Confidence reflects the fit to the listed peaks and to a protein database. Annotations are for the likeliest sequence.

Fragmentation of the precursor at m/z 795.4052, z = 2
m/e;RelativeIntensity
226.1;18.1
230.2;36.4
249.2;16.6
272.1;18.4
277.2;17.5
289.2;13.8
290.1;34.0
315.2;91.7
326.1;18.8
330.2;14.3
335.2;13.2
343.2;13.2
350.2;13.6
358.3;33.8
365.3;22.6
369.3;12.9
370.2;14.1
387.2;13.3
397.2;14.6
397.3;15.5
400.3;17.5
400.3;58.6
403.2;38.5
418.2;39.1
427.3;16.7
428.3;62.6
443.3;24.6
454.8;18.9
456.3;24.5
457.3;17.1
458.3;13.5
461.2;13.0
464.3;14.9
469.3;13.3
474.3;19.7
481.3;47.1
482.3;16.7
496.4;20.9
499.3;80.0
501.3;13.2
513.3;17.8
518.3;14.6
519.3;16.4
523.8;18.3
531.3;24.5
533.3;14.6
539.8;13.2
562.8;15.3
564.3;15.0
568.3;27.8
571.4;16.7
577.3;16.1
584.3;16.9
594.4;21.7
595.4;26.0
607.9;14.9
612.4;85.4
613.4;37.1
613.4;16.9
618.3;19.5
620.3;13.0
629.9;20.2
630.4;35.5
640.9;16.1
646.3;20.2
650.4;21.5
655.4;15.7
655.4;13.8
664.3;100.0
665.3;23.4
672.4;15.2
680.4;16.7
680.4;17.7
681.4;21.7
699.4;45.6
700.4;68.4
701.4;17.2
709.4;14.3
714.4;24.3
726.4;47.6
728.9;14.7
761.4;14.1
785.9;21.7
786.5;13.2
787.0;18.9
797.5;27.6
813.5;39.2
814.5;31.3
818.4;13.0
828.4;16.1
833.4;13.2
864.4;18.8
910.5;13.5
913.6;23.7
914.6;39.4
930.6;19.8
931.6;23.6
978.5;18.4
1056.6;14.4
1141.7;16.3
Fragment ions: 664.3 y6; 864.4 y8 +SL; 978.5 y9 +N; 315.2 b3 +SIN; 428.3 b4 +I; 499.3 b5 +A; 612.4 b6 +L; 726.4 b7 +N; 813.5 b8 +S; 1141.7 b11 +LQS; 646.3 y6-H2O; 481.3 b5-H2O; 594.4 b6-H2O; 595.4 b6-NH3; 709.4 b7-NH3; 400.3 a4; 786.5 precursor-H2O 2+; 613.4 b6 13C; 665.3 y6 13C
Assignment: SINIALNSLQSSDID
Certainty: 99%
Not ruled out: none in contention
Modified residues: none | Precursor error: +0.9 ppm | Bonds covered: 8 of 14 | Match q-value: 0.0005 | From protein: V-type proton ATPase subunit d (VMA6, P32366) | Species: Saccharomyces cerevisiae | Residues whose order the peaks leave open: S1-N3, Q10-S11, S12-D15

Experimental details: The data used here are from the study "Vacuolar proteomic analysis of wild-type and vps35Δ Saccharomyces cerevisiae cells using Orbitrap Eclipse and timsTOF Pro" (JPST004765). This sample is of Saccharomyces cerevisiae origin. Experimental condition: strain: BY4741; material: isolated vacuoles; genotype: vps35 deletion; time: stationary phase. The digesting enzyme was trypsin. Fragments were measured at unit resolution, so match them within 0.5 m/z.